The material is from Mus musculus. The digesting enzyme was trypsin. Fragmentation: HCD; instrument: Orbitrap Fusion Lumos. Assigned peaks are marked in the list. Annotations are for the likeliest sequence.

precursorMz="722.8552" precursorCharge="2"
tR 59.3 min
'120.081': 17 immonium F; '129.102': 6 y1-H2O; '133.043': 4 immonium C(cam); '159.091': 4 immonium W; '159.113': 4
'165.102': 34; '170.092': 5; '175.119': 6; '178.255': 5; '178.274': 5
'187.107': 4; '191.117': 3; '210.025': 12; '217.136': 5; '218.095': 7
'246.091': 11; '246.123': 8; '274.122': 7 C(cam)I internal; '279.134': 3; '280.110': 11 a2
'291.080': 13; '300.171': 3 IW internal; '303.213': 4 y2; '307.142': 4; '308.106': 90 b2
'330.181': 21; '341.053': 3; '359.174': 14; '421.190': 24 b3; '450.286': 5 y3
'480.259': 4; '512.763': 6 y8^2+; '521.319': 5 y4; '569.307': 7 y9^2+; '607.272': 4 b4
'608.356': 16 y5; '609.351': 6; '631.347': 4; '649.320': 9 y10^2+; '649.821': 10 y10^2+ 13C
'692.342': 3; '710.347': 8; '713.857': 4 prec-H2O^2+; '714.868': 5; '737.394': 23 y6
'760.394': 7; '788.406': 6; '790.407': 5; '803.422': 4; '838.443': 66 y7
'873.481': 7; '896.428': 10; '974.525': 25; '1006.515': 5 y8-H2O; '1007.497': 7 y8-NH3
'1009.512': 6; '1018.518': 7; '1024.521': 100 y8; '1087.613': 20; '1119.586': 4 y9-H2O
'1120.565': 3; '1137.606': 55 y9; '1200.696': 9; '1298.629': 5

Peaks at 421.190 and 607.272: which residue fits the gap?
Observed difference: 186.082. Matching residue: tryptophan (W). Residue mass: 186.079.

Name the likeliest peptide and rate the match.
FC(cam)IWTESAFRK
Certainty: high, 99%
Looks chimeric with: NMLLTLEQEAKR, 2+, precursor 723.39. Ions: y1 (175.119), b2 (246.091), b3 (359.174), y6 (760.394), y7 (873.481), y8 (974.525), y9 (1087.613), y10 (1200.696)